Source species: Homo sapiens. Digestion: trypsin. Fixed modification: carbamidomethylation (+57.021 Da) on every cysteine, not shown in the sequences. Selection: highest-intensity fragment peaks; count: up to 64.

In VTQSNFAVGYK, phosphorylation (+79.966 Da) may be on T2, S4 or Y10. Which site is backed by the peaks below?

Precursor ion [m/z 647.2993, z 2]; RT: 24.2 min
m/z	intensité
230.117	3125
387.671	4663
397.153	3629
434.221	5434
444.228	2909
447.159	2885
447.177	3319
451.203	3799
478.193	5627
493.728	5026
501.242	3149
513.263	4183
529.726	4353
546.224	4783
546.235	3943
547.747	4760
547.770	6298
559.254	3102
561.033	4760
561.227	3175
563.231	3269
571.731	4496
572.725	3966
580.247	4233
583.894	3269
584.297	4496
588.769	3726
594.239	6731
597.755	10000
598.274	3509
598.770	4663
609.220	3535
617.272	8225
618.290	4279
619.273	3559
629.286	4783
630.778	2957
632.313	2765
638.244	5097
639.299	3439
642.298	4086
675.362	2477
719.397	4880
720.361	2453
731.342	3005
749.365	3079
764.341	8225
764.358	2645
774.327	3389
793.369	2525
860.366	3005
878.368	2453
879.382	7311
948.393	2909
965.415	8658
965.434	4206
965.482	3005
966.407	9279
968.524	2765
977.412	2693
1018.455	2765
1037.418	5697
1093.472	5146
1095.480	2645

The evidence from y4 at 546.235, y5 at 617.272 and y6 at 764.341 fits Y10 and not S4. Supporting ion data: y5 at 617.272, y6 at 764.341 and y8 at 965.415. Fit: Y10, not T2. Y10 is the site: VTQSNFAVGY[Phospho]K.

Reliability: confident, 99%
Ions assigned: {"y10^2+": 597.755, "y8": 965.415, "y5": 617.272, "y6": 764.341, "y9": 1093.472, "y4": 546.235, "y10-H2O^2+": 588.769, "b7-NH3": 731.342, "y8-NH3": 948.393, "y3": 447.159, "y7": 878.368}